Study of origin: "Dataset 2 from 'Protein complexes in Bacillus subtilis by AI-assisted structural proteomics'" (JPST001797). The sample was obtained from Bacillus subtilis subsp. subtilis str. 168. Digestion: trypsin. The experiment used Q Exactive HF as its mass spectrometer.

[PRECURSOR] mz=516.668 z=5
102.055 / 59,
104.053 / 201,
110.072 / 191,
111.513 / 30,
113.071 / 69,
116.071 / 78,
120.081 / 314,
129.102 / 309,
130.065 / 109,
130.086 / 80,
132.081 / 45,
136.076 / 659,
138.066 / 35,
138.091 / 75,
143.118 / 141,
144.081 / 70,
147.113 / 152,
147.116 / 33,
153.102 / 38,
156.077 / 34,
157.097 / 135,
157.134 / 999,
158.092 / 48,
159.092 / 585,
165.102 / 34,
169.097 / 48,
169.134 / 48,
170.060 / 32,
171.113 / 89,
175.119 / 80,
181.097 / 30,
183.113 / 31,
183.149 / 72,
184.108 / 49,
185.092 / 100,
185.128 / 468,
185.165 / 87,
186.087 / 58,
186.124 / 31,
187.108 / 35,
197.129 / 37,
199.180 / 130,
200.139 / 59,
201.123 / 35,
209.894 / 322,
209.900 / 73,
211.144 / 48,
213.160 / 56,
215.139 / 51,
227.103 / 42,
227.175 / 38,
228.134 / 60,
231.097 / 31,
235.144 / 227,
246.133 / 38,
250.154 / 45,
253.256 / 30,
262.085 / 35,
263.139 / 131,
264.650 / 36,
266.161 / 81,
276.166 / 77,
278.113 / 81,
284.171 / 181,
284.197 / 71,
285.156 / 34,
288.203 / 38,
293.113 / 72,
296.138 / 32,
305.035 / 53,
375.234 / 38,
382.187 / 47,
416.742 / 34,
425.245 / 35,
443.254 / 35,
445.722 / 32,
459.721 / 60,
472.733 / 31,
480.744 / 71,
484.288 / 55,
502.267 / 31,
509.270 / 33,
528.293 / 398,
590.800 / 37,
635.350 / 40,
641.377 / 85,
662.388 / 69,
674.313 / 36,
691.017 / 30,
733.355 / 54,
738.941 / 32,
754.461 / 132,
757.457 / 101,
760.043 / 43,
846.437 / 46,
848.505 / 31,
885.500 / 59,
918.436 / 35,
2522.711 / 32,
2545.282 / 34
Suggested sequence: AIVYENGPHVTTPEWMLLPFHK (0.90)
Modifications: none
Formula: C122H179N29O31S
Theoretical neutral mass: 2578.3043 Da
Source protein: Aerobic glycerol-3-phosphate dehydrogenase (glpD, P18158)
Location: 91-112
Organism: Bacillus subtilis
Neutral mass: 2578.304 Da
What each peak is:
102.055,imm(E)
104.053,imm(M)
110.072,imm(H)
120.081,imm(F)
129.102,y1-H2O
130.086,y1-NH3
136.076,imm(Y)
147.113,y1
157.134,a2
159.092,imm(W)
183.113,int VT-H2O
183.149,int LP-CO
185.128,b2
185.165,int IV-CO
199.180,int LL-CO
201.123,int VT
211.144,int LP
213.160,int IV
227.103,int PE
227.175,int LL
235.144,int VY-CO
263.139,int VY
264.650,y4++
266.161,y2-H2O
284.171,y2
284.197,b3
293.113,int YE
382.187,int PFH
443.254,y7++
528.293,y4
641.377,y5
754.461,y6
885.500,y7